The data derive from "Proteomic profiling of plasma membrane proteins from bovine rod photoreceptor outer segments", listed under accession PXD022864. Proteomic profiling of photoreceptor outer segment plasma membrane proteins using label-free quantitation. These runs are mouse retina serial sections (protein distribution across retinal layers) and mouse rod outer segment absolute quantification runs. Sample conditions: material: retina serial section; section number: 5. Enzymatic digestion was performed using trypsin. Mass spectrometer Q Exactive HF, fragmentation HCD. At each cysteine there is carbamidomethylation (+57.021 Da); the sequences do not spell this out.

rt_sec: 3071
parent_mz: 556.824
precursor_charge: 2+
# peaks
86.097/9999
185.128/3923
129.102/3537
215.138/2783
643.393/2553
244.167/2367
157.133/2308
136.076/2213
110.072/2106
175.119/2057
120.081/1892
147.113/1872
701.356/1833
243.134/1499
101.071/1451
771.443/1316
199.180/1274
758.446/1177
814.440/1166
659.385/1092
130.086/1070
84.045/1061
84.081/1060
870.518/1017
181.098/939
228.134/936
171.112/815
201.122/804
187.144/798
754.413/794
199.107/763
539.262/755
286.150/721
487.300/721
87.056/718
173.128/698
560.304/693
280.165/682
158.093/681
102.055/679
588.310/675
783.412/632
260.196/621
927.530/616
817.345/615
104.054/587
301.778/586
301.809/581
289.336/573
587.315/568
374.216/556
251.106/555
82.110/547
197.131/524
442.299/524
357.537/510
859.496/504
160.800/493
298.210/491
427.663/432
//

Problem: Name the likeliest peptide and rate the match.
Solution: EIVQGVLAQR, 99%

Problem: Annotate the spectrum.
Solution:
84.045  immonium E-H2O
86.097  immonium L/I
101.071  immonium Q
102.055  a(1)
158.093  y(1)-NH3
175.119  y(1)
215.138  a(2)
243.134  b(2)
286.150  y(2)-NH3
374.216  y(3)
487.300  y(4)
643.393  y(6)
754.413  y(7)-NH3
771.443  y(7)
870.518  y(8)

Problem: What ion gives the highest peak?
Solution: Assignment for m/z 86.097: immonium L/I, i.e. the immonium ion of leucine or isoleucine.

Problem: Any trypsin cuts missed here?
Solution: No missed sites.

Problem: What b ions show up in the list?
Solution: b2.

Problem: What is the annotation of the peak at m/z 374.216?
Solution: m/z 374.216: y(3), the last 3 residues (AQR), charge 1+.